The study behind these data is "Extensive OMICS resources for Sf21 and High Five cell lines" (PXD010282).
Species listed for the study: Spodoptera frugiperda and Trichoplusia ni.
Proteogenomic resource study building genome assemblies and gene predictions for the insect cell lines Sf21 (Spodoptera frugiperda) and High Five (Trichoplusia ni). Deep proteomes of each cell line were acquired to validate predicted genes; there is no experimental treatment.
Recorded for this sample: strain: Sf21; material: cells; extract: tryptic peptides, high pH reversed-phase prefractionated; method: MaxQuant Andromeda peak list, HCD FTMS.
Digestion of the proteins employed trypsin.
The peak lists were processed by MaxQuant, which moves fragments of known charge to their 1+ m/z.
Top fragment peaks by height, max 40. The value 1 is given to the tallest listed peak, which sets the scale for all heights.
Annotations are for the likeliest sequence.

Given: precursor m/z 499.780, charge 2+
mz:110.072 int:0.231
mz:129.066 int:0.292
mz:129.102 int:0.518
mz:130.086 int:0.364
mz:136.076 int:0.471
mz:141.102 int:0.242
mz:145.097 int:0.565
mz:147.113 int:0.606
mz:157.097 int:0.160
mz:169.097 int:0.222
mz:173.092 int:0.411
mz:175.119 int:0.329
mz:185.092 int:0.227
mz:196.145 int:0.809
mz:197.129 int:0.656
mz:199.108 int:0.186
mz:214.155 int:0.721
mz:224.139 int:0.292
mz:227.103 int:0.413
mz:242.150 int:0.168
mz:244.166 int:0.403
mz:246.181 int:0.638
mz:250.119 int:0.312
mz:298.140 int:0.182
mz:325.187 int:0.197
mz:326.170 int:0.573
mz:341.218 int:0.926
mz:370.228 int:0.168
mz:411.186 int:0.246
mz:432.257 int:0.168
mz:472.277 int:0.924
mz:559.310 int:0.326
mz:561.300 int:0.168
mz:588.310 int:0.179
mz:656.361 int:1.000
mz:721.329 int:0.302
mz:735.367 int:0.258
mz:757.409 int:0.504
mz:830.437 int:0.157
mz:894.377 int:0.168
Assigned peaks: 147.113 -> y1 +K | 246.181 -> y2 +V | 472.277 -> y4 +PE | 559.310 -> y5 +S | 656.361 -> y6 +P | 757.409 -> y7 +T | 242.150 -> b2 +QI | 129.102 -> y1-H2O | 130.086 -> y1-NH3 | 224.139 -> b2-H2O | 325.187 -> b3-H2O | 326.170 -> b3-NH3 | 735.367 -> b7-H2O | 214.155 -> a2 | 157.097 -> internal PS-CO | 185.092 -> internal PS | 199.108 -> internal TP | 227.103 -> internal PE | 411.186 -> internal PSPE
Best match: QITPSPEVK 99%
Chemical formula: C44H75N11O15; Theoretical neutral mass: 997.5444 Da; Neutral mass: 997.545 Da; Order not shown by the fragments: Q1-I2, P6-E7